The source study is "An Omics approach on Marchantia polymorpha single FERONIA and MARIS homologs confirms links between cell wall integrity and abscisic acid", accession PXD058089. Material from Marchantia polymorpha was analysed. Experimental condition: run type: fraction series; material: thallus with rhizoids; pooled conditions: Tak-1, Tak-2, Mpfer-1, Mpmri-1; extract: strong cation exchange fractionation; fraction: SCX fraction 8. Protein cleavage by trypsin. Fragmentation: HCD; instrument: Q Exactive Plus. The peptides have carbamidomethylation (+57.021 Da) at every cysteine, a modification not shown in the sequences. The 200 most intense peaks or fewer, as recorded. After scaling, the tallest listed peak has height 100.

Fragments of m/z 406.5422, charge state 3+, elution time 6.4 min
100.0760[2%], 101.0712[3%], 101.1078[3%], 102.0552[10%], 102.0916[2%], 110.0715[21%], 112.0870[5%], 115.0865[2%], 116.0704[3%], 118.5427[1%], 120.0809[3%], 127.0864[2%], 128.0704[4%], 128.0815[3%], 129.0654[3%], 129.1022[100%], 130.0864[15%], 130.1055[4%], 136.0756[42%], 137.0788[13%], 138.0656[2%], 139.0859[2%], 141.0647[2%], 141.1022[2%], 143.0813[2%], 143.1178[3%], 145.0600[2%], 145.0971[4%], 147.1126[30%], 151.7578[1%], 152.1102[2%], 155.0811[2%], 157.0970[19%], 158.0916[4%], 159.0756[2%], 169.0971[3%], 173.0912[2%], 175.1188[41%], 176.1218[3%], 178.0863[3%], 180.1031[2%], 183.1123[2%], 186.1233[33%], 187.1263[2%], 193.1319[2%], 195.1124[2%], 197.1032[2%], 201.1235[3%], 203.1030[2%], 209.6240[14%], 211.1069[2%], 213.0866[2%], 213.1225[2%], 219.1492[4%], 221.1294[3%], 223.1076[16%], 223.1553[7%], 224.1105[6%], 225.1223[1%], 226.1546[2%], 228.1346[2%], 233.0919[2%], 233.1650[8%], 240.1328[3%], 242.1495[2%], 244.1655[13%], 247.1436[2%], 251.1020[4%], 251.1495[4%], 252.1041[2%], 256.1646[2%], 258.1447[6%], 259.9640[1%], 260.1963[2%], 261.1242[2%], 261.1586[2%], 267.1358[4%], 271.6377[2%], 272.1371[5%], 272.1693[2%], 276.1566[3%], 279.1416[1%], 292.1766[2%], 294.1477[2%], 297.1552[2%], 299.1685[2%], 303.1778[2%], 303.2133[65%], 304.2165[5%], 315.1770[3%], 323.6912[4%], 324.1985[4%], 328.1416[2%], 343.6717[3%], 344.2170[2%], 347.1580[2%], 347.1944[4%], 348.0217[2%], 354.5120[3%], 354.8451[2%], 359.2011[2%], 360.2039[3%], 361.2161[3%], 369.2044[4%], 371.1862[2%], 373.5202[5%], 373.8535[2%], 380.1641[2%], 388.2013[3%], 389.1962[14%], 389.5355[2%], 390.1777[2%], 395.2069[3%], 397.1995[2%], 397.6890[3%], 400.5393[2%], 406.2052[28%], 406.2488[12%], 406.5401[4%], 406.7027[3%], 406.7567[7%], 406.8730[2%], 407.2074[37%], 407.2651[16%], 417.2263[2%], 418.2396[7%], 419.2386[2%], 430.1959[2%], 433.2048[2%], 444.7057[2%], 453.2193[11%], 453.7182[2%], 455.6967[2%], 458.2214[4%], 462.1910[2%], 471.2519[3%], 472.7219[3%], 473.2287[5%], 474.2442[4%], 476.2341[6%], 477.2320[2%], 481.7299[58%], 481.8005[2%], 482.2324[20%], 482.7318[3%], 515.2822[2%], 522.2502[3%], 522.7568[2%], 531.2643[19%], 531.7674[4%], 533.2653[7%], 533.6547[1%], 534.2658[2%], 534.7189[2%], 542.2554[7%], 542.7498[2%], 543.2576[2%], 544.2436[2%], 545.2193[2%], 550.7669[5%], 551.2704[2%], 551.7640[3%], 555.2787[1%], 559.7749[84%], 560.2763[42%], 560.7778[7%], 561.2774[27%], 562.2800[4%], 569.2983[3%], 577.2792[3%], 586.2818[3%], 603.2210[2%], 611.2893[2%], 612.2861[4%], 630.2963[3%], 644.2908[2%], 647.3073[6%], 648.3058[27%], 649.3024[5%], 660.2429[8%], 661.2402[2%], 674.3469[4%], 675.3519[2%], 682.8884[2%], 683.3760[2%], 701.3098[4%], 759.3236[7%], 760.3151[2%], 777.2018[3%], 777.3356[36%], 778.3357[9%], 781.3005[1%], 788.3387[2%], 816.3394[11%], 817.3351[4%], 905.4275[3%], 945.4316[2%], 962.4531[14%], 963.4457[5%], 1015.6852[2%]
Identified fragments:
* 175.1188 = y1 +R
* 303.2133 = y2 +K
* 152.1102 = y2²⁺
* 418.2396 = y3 +D
* 209.6240 = y3²⁺
* 533.2653 = y4 +D
* 267.1358 = y4²⁺
* 777.3356 = y6 +ED
* 905.4275 = y7 +K
* 453.2193 = y7²⁺
* 962.4531 = y8 +G
* 481.7299 = y8²⁺
* 531.2643 = y9²⁺ +V
* 354.5120 = y9³⁺
* 559.7749 = y10²⁺ +G
* 373.5202 = y10³⁺
* 157.0970 = b2 +VG
* 256.1646 = b3 +V
* 522.2502 = b10²⁺
* 158.0916 = y1-NH3
* 759.3236 = y6-H2O
* 760.3151 = y6-NH3
* 380.1641 = y6-H2O²⁺
* 444.7057 = y7-NH3²⁺
* 945.4316 = y8-NH3
* 472.7219 = y8-H2O²⁺
* 550.7669 = y10-H2O²⁺
* 139.0859 = b2-H2O
* 129.1022 = a2
* 400.5393 = parent-H2O³⁺
* 406.5401 = parent³⁺
* 186.1233 = int. GK
* 240.1328 = int. KE-H2O
* 258.1447 = int. KE
* 430.1959 = int. GKED
* 101.1078 = imm(K)
* 102.0552 = imm(E)
* 112.0870 = imm(R-NH3)
* 130.1055 = a2 iso1
* 176.1218 = y1 iso1
* 187.1263 = int. GK iso1
* 304.2165 = y2 iso1
* 354.8451 = y9³⁺ iso1
* 373.8535 = y10³⁺ iso1
* 406.8730 = parent³⁺ iso1
* 419.2386 = y3 iso1
* 453.7182 = y7²⁺ iso1
* 482.2324 = y8²⁺ iso1
* 482.7318 = y8²⁺ iso2
* 522.7568 = b10²⁺ iso1
* 531.7674 = y9²⁺ iso1
* 534.2658 = y4 iso1
* 551.2704 = y10-H2O²⁺ iso1
* 560.2763 = y10²⁺ iso1
* 560.7778 = y10²⁺ iso2
* 778.3357 = y6 iso1
Plausible peptides:
* VGVGKEDDDKR, 99%
Elemental formula: C49H84N16O20
Share of listed intensity explained: 51%
Protein: Pre-mRNA-splicing factor 38 (AXG93_138s1070, A0A176VPQ7)
Order not fixed by the main ion series: E6-D7